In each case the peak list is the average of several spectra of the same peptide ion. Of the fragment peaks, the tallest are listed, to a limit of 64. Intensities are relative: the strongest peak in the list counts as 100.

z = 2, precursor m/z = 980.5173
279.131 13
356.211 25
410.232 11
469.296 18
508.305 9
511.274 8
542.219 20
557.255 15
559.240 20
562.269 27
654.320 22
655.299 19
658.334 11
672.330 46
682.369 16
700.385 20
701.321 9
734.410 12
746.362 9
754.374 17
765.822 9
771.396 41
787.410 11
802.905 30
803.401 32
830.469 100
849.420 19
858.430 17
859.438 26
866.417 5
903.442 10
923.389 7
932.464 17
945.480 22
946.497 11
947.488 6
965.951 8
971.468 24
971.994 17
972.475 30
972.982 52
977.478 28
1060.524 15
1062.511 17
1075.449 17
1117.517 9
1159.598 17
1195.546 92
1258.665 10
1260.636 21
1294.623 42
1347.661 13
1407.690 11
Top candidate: EIILGSSSLDDPPQFITK, probability 99%
Elemental formula: C88H142N20O30
Theoretical neutral mass: 1959.0201 Da
Matched intensity: 36%
Cleavages seen: 10 of 17
Marked peaks:
356.211: b3
469.296: b4
508.305: y4
682.369: b7-H2O
700.385: b7
746.362: y14²⁺
787.410: b8
802.905: y15²⁺
803.401: y15²⁺ M+1
830.469: y7
859.438: y16²⁺
945.480: y8
946.497: y8 M+1
947.488: y8 M+2
971.994: prec-NH3²⁺
1060.524: y9
1260.636: y11
1347.661: y12

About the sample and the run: Biological source: Zea mays. Precursor fragmentation: CID.